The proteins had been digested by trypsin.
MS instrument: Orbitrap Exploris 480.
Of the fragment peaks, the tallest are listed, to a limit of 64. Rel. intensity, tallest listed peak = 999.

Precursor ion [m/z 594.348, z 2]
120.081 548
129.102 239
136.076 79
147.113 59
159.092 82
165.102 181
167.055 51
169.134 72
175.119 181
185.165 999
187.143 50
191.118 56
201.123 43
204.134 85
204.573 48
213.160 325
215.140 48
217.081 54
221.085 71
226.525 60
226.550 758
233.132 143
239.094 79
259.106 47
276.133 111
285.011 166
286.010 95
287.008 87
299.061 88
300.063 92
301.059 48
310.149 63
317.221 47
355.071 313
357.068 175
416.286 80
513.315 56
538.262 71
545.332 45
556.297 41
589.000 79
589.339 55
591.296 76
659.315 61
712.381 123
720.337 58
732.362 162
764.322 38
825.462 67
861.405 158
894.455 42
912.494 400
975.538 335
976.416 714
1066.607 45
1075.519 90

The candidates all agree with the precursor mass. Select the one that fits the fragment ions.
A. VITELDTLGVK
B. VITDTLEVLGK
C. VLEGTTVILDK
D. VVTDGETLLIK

B, that is, VITDTLEVLGK.

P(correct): 99%
Identified fragments: {"y1-H2O": 129.102, "y1": 147.113, "a2": 185.165, "y2": 204.134, "b2": 213.160, "y3": 317.221, "y4": 416.286, "y5": 545.332, "y9": 975.538}